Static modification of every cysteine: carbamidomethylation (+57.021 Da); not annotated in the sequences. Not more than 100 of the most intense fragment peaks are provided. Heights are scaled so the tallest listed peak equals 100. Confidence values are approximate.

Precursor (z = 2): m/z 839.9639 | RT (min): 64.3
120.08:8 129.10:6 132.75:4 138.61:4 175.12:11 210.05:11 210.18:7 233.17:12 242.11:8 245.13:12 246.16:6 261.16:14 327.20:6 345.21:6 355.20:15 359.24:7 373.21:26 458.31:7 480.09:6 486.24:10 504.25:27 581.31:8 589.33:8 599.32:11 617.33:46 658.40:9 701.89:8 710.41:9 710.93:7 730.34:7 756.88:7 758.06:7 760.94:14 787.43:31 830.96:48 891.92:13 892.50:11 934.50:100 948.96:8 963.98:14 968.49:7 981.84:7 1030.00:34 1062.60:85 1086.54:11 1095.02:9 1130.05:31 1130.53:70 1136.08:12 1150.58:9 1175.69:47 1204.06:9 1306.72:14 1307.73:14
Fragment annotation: F immonium = 120.08, y1 = 175.12, b3-18 = 242.11, int. LM = 245.13, y2 = 246.16, b4-18 = 355.20, y3 = 359.24, b4 = 373.21, y4 = 458.31, b5-18 = 486.24, b5 = 504.25, b6-18 = 599.32, b6 = 617.33, y6 = 658.40, y12-17^2 = 701.89, y12^2 = 710.41, y13^2 = 760.94, y7 = 787.43, precursor-18^2 = 830.96, b8 = 892.50, y8 = 934.50, y9 = 1062.60, b10 = 1150.58, y10 = 1175.69, y11 = 1306.72, y11 13C = 1307.73
Best hit: GTTLMIKFEEAVIAR
Estimated confidence: firm
Monoisotopic mass: 1677.9124 Da | Mass error: +0.5 ppm | Explained intensity: 63% | Neutral mass: 1677.913 Da

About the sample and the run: This sample is of Homo sapiens origin. Enzymatic digestion was performed using trypsin. Precursors were fragmented using HCD.